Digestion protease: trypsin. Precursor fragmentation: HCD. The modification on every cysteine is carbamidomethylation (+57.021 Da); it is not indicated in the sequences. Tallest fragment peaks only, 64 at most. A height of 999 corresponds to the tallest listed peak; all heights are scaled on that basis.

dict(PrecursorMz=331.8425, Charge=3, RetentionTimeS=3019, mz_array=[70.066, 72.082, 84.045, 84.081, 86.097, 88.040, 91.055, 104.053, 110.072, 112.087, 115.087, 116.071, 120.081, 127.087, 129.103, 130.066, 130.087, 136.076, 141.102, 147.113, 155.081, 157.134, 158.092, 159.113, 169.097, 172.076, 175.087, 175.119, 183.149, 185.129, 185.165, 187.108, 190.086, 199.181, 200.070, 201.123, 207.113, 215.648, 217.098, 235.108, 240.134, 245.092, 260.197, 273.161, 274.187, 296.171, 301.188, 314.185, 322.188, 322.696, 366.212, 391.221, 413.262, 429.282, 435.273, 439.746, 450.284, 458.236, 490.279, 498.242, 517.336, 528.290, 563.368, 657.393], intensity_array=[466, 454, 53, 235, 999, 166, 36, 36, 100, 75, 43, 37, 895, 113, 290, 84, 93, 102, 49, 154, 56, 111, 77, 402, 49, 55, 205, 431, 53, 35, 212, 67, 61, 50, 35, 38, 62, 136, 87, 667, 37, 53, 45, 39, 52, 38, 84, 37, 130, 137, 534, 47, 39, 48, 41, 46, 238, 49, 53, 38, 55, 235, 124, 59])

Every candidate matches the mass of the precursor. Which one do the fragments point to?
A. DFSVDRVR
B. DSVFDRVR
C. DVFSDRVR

A fits best. Matched ions (b and y): 7 for A, 5 for B and 5 for C.

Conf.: confident, 99%
Fragment ions:
72.082 → imm V
88.040 → a1
112.087 → imm R-NH3
120.081 → imm F
158.092 → y1-NH3
159.113 → int SV-CO
169.097 → int SV-H2O
175.119 → y1
187.108 → int SV
215.648 → y3(2+)
235.108 → a2
245.092 → b2-H2O
273.161 → y4(2+)
274.187 → y2
314.185 → y5-NH3(2+)
322.696 → y5(2+)
366.212 → y6(2+)
413.262 → y3-NH3
439.746 → y7(2+)
458.236 → int SVDR
528.290 → y4-NH3